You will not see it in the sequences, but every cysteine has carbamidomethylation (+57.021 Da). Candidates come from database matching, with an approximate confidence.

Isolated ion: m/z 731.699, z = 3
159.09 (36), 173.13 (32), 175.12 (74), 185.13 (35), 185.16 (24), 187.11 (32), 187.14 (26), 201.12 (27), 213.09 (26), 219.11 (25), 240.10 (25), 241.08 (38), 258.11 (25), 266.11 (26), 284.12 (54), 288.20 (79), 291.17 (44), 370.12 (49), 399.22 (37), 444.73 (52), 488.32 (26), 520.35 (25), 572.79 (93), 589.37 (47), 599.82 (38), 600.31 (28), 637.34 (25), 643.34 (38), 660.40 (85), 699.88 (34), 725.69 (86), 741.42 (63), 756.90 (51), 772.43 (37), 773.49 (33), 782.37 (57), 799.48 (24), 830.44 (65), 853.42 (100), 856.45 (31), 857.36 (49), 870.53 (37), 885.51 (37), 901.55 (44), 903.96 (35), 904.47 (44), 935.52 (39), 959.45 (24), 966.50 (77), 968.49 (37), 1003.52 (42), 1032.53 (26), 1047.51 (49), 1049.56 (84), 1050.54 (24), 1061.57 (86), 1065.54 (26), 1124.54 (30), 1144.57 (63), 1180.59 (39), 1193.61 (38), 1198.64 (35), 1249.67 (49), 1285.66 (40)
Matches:
- QEEFFNLSHCQLATLISR [99%]
Modified residues: only the fixed ones
Formula: C96H149N27O30S
Calculated mass: 2192.0684 Da
Matched intensity: 37%
Protein: Kelch-like ECH-associated protein 1 (Keap1, Q9Z2X8)
Protein's organism: Mus musculus
Observed mass: 2192.075 Da
Order not shown by the fragments: Q1-E2, L15-S17
Peak identities:
mz,ion
725.69,parent-H2O+++
1061.57,y9
660.40,y6
175.12,y1
830.44,y14++
756.90,y13++
370.12,b3-NH3
589.37,y5
904.47,y15++ isotope
901.55,y8
1285.66,y11
643.34,y11++
241.08,b2-NH3
599.82,y10++
968.49,y16++
903.96,y15++
1198.64,y10
699.88,y12++
773.49,y7
488.32,y4
240.10,b2-H2O
258.11,b2

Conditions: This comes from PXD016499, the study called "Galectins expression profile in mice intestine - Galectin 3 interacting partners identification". The material is from Mus musculus. The study asks whether glycolipid- and galectin-driven (GL-Lect) endocytosis operates in mouse intestinal enterocytes. Galectins in jejunum enterocyte lysates were enriched with lactose beads and identified by MS. His-tagged galectin-3 bound to jejunum (versus PBS alone) was pulled down with Ni-NTA to identify its binding partners. Conditions of this sample: strain: C57BL/6; material: jejunum enterocytes. Digest: trypsin. Method used for fragmentation: HCD.